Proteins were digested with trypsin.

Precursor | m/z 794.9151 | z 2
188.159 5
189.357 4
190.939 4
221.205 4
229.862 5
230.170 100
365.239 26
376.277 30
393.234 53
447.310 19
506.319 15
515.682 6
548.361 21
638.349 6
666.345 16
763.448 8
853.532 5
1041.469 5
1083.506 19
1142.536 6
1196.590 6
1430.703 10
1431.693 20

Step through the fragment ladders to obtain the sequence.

Precursor (2+) at m/z 794.9151: neutral mass 1587.816 Da.

With water plus a proton (19.018) as the starting point, the y ladder from the C-terminus reads:
y1 376.277: +357.259 = K(+229.16)
y2 447.310: +71.033 = A
y3 548.361: +101.051 = T
y5 763.448: +215.087 = perhaps N + T, or Q + S (order unknown)
y7 1083.506: +320.058 = perhaps C(+57.02) + C(+57.02)
y8 1196.590: +113.084 = L/I
Remaining mass between the last y ion and MH+: 392.23 = Y with the terminal +229.16

b series, read from the N-terminus, starting from a proton (1.007):
b1 393.234: +392.227 = Y with the terminal +229.16
b2 506.319: +113.085 = L/I
b3 666.345: +160.026 = C(+57.02)
b? 1041.469: +375.124 = an unassigned stretch
b? 1142.536: +101.067 = T
Subtracting water and the last b ion from MH+: 428.28 = perhaps A + K(+229.16) (order unknown)

Between the cleavages of b 666.345 and y 763.448, by the precursor mass: 160.04 = C(+57.02)

Reading, N- to C-terminus: [TMT6plex]-YLC[Carbamidomethyl]C[Carbamidomethyl][gap 215.087]TAK[TMT6plex] (unresolved stretches are given as masses). Each L may be isoleucine.

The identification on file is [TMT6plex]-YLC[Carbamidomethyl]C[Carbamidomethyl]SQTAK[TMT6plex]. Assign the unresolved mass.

SQ accounts for the 215.087 gap (calc. 215.091).
Total: 1587.815 Da calculated, 1587.816 Da from the precursor.

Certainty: 99%
Fragment matches: 376.28 [y1], 447.31 [y2], 548.36 [y3], 763.45 [y5], 1083.51 [y7], 1196.59 [y8], 393.23 [b1], 506.32 [b2], 666.35 [b3], 1041.47 [b6], 1142.54 [b7], 365.24 [a1], 638.35 [a3], 230.17 [tag ion]